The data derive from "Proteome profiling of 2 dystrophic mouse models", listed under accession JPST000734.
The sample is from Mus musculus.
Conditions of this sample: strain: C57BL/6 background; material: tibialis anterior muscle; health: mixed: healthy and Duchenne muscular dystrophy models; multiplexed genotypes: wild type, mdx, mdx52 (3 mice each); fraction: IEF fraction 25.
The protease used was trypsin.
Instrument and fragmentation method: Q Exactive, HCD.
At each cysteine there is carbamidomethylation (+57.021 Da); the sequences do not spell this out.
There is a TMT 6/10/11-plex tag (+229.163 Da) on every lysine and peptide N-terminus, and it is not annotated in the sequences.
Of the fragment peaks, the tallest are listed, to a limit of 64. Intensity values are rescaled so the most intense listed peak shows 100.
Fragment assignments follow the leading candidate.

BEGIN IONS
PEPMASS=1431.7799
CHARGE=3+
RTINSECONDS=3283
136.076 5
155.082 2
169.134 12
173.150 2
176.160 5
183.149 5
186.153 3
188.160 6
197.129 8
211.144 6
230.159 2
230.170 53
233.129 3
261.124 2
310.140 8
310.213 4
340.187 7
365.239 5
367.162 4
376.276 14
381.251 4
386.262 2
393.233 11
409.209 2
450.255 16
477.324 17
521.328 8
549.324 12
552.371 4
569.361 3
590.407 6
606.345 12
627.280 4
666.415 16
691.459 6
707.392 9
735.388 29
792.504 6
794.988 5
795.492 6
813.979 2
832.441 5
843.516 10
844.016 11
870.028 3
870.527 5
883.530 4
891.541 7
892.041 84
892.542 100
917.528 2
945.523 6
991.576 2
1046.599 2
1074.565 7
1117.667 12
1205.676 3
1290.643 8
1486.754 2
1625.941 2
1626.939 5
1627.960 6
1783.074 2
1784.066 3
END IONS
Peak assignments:
136.076: imm(Y)
155.082: GP internal
169.134: PV-CO internal
183.149: PL-CO internal
197.129: PV internal
211.144: PL internal
230.159: y(2)-H2O++
230.170: intact tag
233.129: PY-CO internal
261.124: PY internal
310.140: PPD internal
310.213: PVL internal
340.187: EPL internal
365.239: a(1)+
367.162: GPPD internal
376.276: y(1)+
381.251: PVLA internal
393.233: b(1)+
450.255: b(2)+
477.324: y(2)+
521.328: a(3)+
549.324: b(3)+
552.371: PPK internal
569.361: PKN internal
590.407: y(3)+
606.345: b(4)+
627.280: PYGPPD internal
666.415: PPKN internal
691.459: y(4)+
707.392: a(5)+
735.388: b(5)+
792.504: y(5)+
794.988: y(10)++
795.492: y(10)++ iso1
832.441: b(6)+
843.516: y(11)++
844.016: y(11)++ iso1
883.530: y(12)-NH3++
892.041: y(12)++
892.542: y(12)++ iso1
917.528: a(7)+
945.523: b(7)+
1046.599: y(15)++
1074.565: b(8)+
1117.667: y(8)+
1290.643: b(10)+
1486.754: b(12)+
1783.074: y(12)+
1784.066: y(12)+ iso1
Sequences that fit: {"YGVGEPLESEPVLAVDPYGPPDPPKNPEVTTITK": "99%"}
Formula: C188[13C]12H313N40[15N]3O60
Calculated mass: 4292.3077 Da
Precursor mass error: +2.4 ppm
Species: Mus musculus